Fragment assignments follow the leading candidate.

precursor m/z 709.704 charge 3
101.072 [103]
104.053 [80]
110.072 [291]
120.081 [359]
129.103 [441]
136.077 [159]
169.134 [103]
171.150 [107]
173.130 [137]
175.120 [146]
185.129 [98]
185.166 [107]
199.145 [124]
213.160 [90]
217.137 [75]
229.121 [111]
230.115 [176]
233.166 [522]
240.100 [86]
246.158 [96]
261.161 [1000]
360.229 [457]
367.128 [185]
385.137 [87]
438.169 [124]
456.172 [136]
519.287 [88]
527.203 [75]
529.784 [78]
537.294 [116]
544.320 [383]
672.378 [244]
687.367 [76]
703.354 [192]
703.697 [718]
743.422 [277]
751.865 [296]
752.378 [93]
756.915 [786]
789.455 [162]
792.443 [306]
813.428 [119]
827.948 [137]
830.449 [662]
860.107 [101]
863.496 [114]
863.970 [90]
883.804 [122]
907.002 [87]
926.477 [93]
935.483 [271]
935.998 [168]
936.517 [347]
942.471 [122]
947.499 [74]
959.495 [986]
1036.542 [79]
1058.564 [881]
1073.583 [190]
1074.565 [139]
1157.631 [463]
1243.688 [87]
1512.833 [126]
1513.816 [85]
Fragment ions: 101.072 a1; 110.072 Imm-H; 120.081 Imm-F; 175.120 y1; 230.115 a2; 240.100 b2-H2O; 385.137 b4-NH3; 456.172 b5-NH3; 527.203 b6-NH3; 537.294 y9++; 703.697 prec-H2O+++; 756.915 y14++; 789.455 y7; 792.443 y15++; 827.948 y16++; 907.002 y18++; 926.477 y19-H2O++; 935.483 y19++; 936.517 y8; 1073.583 y9; 1243.688 y11; 1512.833 y14
Likeliest peptide: QEGSAAAPTAGLHFTTELLGR
Estimated confidence: fairly confident
Mods: none; Monoisotopic mass: 2126.0756 Da; Bonds covered: 10 of 20; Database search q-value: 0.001; Precursor neutral mass: 2126.090 Da

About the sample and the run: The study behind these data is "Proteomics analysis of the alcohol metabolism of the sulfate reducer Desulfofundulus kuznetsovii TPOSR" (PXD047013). The biological source of the sample is Desulfofundulus sp. TPOSR. Conditions of this sample: strain: TPOSR (DSM 110707); genome: GCF_011393055.1; material: cells; treatment: lactate (20 mM) as electron donor; time: mid-exponential phase. Proteins were subjected to digestion with trypsin. Run on Orbitrap Exploris 480, fragmented with HCD.